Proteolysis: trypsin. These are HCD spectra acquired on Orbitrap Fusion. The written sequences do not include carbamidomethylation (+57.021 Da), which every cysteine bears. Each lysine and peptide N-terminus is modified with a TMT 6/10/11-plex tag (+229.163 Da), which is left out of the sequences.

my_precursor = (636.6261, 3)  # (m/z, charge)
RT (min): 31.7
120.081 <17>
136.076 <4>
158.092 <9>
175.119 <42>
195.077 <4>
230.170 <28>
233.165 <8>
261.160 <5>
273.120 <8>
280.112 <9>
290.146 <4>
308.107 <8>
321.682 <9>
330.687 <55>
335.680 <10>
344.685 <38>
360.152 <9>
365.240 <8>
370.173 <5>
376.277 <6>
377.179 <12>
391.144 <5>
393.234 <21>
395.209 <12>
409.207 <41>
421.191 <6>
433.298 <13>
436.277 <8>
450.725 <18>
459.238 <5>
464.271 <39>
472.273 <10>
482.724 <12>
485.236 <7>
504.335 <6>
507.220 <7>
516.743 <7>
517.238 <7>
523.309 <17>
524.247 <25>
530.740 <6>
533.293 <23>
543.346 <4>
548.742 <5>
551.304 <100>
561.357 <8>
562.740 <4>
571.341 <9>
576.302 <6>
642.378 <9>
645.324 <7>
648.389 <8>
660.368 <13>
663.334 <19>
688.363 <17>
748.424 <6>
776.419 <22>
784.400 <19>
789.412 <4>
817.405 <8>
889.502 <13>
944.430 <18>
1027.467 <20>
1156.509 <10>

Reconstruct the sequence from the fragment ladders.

Precursor m/z 636.6261, charge 3+, neutral mass 1906.856 Da.

y-ion ladder, read starting at the C-terminus, from H2O plus a proton (19.018):
y1 175.119: +156.101 = R
y2 290.146: +115.027 = D
y3 377.179: +87.033 = S
y4 524.247: +147.068 = F
y6 784.400: +260.153 = maybe F + L/I; order not shown
y7 944.430: +160.030 = C(+57.02)
MH+ minus the last y ion: 963.43 = a gap, not read here

b series, read from the N-terminus, starting from a proton (1.007):
b1 393.234: +392.227 = Y with the terminal +229.16
b2 464.271: +71.037 = A
b3 551.304: +87.033 = S
b4 688.363: +137.059 = H
b5 817.405: +129.042 = E

Across the two ladders, b 817.405 to the complement of y 944.430: 147.04 = M(+15.99)

Partial sequence: YASHEM[Oxidation]C[gap 260.153]FSDR.

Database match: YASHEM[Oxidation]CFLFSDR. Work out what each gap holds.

FL accounts for the 260.153 gap (calc. 260.152).
The whole peptide comes to 1906.854 Da, against 1906.856 measured.

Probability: 99%
Fragment annotation:
ion	m/z
b3	551.304
y1	175.119
b5^2	409.207
b2	464.271
b4^2	344.685
whole tag	230.170
y4	524.247
b3-H2O	533.293
b1	393.234
y8-CH4SO	1027.467
y6	784.400
y7	944.430
immonium F	120.081
a3	523.309
b4	688.363
a4	660.368
b6^2	482.724
y3	377.179
b4-H2O^2	335.680
y9-CH4SO	1156.509
int CF-CO	280.112
y3-NH3	360.152
y1-NH3	158.092
y2-NH3	273.120
a1	365.240
int FL-CO	233.165
a2	436.277
b5	817.405
int CF	308.107
y4-NH3	507.220
int CFL	421.191
int FL	261.160
y2	290.146
a5	789.412
immonium Y	136.076
b7^2	562.740